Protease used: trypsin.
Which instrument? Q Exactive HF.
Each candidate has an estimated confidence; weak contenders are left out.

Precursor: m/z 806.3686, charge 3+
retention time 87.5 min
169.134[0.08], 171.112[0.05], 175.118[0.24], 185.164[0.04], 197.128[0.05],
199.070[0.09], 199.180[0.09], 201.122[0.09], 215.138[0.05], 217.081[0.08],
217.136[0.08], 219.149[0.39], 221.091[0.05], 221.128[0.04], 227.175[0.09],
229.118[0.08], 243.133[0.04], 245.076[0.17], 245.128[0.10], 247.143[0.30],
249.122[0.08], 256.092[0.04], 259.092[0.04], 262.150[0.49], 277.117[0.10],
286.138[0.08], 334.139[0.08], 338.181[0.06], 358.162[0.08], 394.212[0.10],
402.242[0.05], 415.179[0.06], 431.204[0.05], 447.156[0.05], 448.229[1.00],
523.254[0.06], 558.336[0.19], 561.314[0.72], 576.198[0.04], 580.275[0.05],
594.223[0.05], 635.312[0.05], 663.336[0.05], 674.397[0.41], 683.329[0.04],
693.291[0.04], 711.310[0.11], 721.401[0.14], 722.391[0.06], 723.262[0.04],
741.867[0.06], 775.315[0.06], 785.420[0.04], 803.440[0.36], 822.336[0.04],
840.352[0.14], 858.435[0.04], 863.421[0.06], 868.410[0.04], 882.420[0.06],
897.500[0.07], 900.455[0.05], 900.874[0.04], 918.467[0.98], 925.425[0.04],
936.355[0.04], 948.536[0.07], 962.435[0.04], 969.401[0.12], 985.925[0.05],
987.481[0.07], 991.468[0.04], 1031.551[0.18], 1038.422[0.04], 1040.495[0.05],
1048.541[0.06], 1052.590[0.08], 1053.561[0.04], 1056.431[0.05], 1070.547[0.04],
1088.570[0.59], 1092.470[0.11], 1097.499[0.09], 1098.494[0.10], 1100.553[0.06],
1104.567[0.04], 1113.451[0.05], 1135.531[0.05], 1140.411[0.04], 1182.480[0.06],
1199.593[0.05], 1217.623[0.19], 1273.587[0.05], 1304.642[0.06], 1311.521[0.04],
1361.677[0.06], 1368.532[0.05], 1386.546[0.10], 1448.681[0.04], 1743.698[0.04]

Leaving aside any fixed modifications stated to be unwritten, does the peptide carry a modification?
No modifications to list.

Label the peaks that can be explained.
175.118 is y1+, 262.150 is y2+, 448.229 is y3+, 561.314 is y4+, 674.397 is y5+, 803.440 is y6+, 918.467 is y7+, 1031.551 is y8+, 1088.570 is y9+, 1217.623 is y10+, 1304.642 is y11+, 1361.677 is y12+, 247.143 is b2+, 394.212 is b3+, 523.254 is b4+, 580.275 is b5+, 711.310 is b6+, 840.352 is b7+, 969.401 is b8+, 1056.431 is b9+, 1113.451 is b10+, 1386.546 is b13+, 1743.698 is b16+, 431.204 is y3-NH3+, 900.455 is y7-H2O+, 1199.593 is y10-H2O+, 1038.422 is b9-H2O+, 1182.480 is b11-H2O+, 1311.521 is b12-H2O+, 1368.532 is b13-H2O+, 219.149 is a2+, 171.112 is int GL, 199.070 is int ES-H2O, 199.180 is int LL-CO, 201.122 is int LD-CO, 215.138 is int EL-CO, 217.081 is int ES, 227.175 is int LL, 229.118 is int LD, 243.133 is int EL, 245.076 is int DE, 249.122 is int FE-CO, 259.092 is int EE, 277.117 is int FE, 286.138 is int GLD, 334.139 is int FEG, 358.162 is int LDE, 415.179 is int EGLD, 447.156 is int EGME

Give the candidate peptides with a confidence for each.
FVFEGMEESGSEGLDELLWSR, 0.99
Apparently also in the isolation window: KFDVNTSAIQVLIEQVNNLDR (3+), giving 858.435 is y7+, 863.421 is b8+, 987.481 is y8+, 1104.567 is b10+